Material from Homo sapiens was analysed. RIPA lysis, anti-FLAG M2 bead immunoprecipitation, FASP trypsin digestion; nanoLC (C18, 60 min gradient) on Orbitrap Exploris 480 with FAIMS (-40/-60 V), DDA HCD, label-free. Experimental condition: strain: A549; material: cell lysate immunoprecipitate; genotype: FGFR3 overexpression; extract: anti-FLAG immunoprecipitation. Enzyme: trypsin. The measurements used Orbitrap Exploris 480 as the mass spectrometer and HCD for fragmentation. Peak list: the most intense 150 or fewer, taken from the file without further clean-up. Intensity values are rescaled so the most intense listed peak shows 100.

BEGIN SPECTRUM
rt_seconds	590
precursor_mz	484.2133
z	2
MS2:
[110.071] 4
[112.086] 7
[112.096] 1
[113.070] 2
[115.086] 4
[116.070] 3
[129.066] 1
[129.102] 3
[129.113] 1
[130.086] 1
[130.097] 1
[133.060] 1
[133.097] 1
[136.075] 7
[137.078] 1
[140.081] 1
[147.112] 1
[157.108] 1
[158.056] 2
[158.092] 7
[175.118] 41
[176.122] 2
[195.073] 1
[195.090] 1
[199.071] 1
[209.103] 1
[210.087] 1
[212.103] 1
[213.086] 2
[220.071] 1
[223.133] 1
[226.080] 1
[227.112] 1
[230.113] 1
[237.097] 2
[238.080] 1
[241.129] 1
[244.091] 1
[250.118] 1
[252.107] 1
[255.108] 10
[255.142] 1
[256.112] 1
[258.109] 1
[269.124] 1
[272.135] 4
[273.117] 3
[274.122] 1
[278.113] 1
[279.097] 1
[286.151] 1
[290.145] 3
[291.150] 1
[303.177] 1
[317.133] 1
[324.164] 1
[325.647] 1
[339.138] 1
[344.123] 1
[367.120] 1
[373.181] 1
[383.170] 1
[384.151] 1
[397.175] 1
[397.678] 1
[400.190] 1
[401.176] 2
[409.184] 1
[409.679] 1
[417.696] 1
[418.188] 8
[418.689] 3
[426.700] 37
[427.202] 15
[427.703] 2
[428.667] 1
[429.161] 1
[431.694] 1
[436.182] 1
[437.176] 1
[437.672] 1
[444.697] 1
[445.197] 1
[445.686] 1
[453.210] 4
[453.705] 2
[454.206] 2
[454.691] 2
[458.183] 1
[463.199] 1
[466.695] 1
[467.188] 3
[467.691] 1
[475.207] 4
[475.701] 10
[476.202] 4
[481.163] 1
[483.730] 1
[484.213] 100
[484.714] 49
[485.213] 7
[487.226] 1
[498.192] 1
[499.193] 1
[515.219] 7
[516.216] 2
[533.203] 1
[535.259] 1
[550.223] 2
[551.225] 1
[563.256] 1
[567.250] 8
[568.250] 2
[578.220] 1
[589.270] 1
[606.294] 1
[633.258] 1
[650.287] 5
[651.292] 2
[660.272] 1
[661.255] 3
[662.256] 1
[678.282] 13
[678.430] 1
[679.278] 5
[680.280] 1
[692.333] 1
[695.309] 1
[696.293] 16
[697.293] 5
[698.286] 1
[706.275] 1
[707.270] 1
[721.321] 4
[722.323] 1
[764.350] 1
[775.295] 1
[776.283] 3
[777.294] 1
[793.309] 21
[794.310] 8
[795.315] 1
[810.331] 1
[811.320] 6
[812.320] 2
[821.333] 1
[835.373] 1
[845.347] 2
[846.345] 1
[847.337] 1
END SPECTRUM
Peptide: DRENYDR 0.99
Modified residues: none
Calculated monoisotopic mass: 966.4155 Da
Bond coverage: 6 of 6
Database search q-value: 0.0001
Precursor neutral mass: 966.412 Da
Labelled peaks: 175.118 [y1] | 290.145 [y2] | 453.210 [y3] | 567.250 [y4] | 696.293 [y5] | 426.700 [y6++] | 272.135 [b2] | 401.176 [b3] | 515.219 [b4] | 678.282 [b5] | 793.309 [b6] | 157.108 [y1-H2O] | 158.092 [y1-NH3] | 273.117 [y2-NH3] | 436.182 [y3-NH3] | 550.223 [y4-NH3] | 835.373 [y6-NH3] | 417.696 [y6-H2O++] | 418.188 [y6-NH3++] | 255.108 [b2-NH3] | 383.170 [b3-H2O] | 384.151 [b3-NH3] | 498.192 [b4-NH3] | 660.272 [b5-H2O] | 661.255 [b5-NH3] | 775.295 [b6-H2O] | 776.283 [b6-NH3] | 373.181 [a3] | 487.226 [a4] | 650.287 [a5] | 475.207 [p-H2O++] | 475.701 [p-NH3++] | 484.213 [p++] | 226.080 [EN-H2O internal] | 244.091 [EN internal] | 250.118 [NY-CO internal] | 278.113 [NY internal] | 279.097 [YD internal] | 286.151 [RE internal] | 400.190 [REN internal] | 563.256 [RENY internal] | 112.086 [imm. R-NH3] | 129.113 [imm. R] | 136.075 [imm. Y] | 137.078 [imm. Y isotope] | 176.122 [y1 isotope] | 256.112 [b2-NH3 isotope] | 274.122 [y2-NH3 isotope] | 291.150 [y2 isotope] | 418.689 [y6-NH3++ isotope] | 427.202 [y6++ isotope] | 427.703 [y6++ 2nd isotope] | 476.202 [p-NH3++ isotope] | 484.714 [p++ isotope] | 485.213 [p++ 2nd isotope] | 499.193 [b4-NH3 isotope] | 551.225 [y4-NH3 isotope] | 568.250 [y4 isotope] | 651.292 [a5 isotope] | 662.256 [b5-NH3 isotope] | 697.293 [y5 isotope] | 794.310 [b6 isotope] | 795.315 [b6 2nd isotope]